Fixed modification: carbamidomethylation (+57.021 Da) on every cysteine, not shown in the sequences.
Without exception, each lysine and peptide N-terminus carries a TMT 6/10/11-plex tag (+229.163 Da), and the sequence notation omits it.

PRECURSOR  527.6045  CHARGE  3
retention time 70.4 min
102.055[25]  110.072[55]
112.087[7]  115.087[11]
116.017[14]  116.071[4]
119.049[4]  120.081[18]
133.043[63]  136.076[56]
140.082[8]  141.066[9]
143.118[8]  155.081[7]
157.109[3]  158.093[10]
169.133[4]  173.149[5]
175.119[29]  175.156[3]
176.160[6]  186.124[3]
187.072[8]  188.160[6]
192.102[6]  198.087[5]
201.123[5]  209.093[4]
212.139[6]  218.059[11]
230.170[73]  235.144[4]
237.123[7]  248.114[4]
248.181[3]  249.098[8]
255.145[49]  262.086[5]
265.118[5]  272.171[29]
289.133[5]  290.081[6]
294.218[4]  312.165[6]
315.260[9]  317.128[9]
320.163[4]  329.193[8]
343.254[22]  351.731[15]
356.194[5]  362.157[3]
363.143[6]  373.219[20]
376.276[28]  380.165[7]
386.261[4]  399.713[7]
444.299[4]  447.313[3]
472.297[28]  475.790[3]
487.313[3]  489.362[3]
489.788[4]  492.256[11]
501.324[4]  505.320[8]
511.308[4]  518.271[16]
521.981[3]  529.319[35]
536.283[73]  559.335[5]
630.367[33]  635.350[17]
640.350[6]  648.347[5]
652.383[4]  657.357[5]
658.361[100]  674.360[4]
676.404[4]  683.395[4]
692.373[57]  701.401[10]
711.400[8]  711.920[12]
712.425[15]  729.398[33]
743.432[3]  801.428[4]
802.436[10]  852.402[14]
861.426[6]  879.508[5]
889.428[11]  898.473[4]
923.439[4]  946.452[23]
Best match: LEGEACGVYTPR
Assignment confidence: 99%
Modifications: only the fixed ones | Theoretical neutral mass: 1579.7867 Da | Error: +3.1 ppm | Explained intensity: 67% | Precursor neutral mass: 1579.792 Da
Identified fragments: 102.055 imm(E) | 112.087 imm(R-NH3) | 133.043 imm(C(cam)) | 136.076 imm(Y) | 157.109 y1-H2O | 158.093 y1-NH3 | 175.119 y1 | 187.072 int EG | 218.059 int CG | 230.170 tag ion | 237.123 int YT-CO | 255.145 y2-NH3 | 265.118 int YT | 272.171 y2 | 315.260 a1 | 317.128 int CGV | 320.163 int GVY | 343.254 b1 | 356.194 y3-NH3 | 373.219 y3 | 444.299 a2 | 472.297 b2 | 501.324 a3 | 511.308 b3-H2O | 518.271 y4-H2O | 529.319 b3 | 536.283 y4 | 630.367 a4 | 635.350 y5 | 640.350 b4-H2O | 658.361 b4 | 674.360 y6-H2O | 692.373 y6 | 701.401 a5 | 729.398 b5 | 852.402 y7 | 889.428 b6 | 923.439 y8 | 946.452 b7

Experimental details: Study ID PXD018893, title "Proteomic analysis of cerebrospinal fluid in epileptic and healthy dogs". The origin of the sample is Canis lupus familiaris. The sample: material: cerebrospinal fluid. Proteins were proteolysed with trypsin. Instrument = Q Exactive Plus.